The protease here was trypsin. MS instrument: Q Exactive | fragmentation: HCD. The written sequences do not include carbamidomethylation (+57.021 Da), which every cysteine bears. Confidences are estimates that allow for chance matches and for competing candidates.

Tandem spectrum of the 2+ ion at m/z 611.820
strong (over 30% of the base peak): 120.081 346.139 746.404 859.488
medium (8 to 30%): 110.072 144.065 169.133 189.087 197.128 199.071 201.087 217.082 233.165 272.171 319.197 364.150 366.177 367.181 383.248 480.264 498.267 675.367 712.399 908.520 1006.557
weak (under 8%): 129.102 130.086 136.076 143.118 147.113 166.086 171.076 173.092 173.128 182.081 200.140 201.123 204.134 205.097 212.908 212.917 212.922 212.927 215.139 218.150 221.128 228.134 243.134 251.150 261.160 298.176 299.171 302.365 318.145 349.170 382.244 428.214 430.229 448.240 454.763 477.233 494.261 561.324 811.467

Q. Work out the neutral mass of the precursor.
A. 1221.625 Da, from (m/z − 1.00728) × 2.

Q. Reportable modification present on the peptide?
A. Negative.

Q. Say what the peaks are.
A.
y1 147.11
y2 218.15
y3 319.20
y4 448.24
y5 561.32
y6 675.37
y7 746.40
y8 859.49
y9 1006.56
b2 217.08
b3 364.15
b4 477.23
y1-18 129.10
y1-17 130.09
y2-18 200.14
y2-17 201.12
y4-18 430.23
b2-18 199.07
b3-18 346.14
a2 189.09
int. TA 173.09
int. LE-28 215.14
int. NL 228.13
int. FI-28 233.17
int. LE 243.13
int. FI 261.16
int. IAN 299.17
int. ANLE 428.21
imm F 120.08

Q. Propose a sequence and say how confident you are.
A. DTFIANLETAK - 0.99

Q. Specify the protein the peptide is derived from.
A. Efflux RND transporter periplasmic adaptor subunit (JBK99_13070, A0A2S8CCW8), residues 84 to 94.